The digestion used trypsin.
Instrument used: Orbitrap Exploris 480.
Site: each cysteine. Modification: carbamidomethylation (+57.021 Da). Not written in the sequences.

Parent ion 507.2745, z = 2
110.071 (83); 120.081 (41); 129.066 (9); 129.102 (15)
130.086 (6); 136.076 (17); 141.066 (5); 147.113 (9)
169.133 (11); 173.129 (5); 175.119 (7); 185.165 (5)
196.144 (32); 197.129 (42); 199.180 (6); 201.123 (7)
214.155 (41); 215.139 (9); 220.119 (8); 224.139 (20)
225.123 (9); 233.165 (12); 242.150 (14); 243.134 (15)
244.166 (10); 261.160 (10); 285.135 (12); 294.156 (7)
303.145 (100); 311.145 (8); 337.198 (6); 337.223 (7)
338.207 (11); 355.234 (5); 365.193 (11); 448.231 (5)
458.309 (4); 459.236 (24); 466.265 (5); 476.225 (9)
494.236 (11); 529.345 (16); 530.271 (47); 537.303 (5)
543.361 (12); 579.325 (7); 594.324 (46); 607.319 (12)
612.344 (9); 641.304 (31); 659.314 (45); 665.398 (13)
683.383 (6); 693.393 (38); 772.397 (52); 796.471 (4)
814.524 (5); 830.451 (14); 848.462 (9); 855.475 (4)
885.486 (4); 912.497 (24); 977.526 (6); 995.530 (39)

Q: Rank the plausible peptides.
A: QLLEAGVHF
Confidence: 0.99
Other candidates: nothing close

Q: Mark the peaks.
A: 303.145 y2, 110.071 imm(H), 772.397 y7, 530.271 y5, 594.324 b6-H2O, 659.314 y6, 120.081 imm(F), 214.155 a2, 693.393 b7-H2O, 641.304 y6-H2O, 459.236 y4, 224.139 b2-H2O, 243.134 internal-LE, 830.451 b8-H2O, 242.150 b2, 285.135 y2-H2O, 365.193 internal-AGVH, 338.207 b3-NH3, 215.139 internal-LE-CO, 129.066 internal-AG, 225.123 b2-NH3, 848.462 b8, 337.223 b3-H2O, 294.156 internal-GVH, 355.234 b3, 537.303 b5-H2O, 466.265 b4-H2O, 885.486 y8